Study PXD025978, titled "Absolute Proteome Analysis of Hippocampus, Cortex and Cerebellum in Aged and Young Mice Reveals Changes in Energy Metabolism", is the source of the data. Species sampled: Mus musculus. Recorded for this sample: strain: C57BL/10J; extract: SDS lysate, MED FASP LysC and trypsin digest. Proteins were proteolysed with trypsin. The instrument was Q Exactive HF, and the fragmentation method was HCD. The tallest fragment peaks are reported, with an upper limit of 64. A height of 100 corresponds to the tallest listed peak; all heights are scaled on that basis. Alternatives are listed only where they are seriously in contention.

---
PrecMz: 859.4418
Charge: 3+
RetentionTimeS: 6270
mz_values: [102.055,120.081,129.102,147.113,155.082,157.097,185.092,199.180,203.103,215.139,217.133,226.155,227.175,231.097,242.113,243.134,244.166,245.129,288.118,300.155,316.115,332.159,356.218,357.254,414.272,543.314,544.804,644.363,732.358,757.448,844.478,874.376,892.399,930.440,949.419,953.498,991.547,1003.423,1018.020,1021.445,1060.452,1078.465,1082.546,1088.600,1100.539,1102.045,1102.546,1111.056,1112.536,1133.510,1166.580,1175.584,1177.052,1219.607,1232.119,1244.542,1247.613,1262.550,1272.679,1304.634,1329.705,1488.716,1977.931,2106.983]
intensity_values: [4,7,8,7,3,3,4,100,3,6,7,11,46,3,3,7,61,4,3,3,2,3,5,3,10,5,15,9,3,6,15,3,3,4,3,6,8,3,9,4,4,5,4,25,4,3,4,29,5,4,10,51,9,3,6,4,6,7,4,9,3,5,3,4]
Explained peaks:
mz,ion
199.180,a2
244.166,y2
1175.584,y22++
227.175,b2
1111.056,y21++
1088.600,y10
844.478,y8
544.804,y10++
226.155,y2-H2O
414.272,y4
1018.020,y19++
1304.634,b12
644.363,y6
991.547,y9
129.102,y1-H2O
217.133,internal PF-CO
243.134,internal LE
147.113,y1
120.081,F immonium
1247.613,b11
1232.119,y23++
953.498,y18++
215.139,internal LT
757.448,y7
1488.716,b14
356.218,b3
543.314,y5
245.129,internal PF
1082.546,y20++
1100.539,b10
930.440,b8
1102.546,y21-NH3++
1272.679,y12
102.055,E immonium
185.092,internal PS
1329.705,y13
242.113,internal GPS
288.118,internal TEG
157.097,internal PS-CO
155.082,internal GP
332.159,internal SPF
231.097,internal TE
1102.045,y21-H2O++
357.254,y3
203.103,internal TE-CO
300.155,internal LEG
316.115,internal EGE
Proposed peptide: LLEGEECRIGFGPSPFSLTEGLPK (confident)
Monoisotopic mass: 2575.2992 Da
Precursor error: +1.7 ppm
From protein: Neurofilament heavy polypeptide (Nefh, P19246)
Observed mass: 2575.304 Da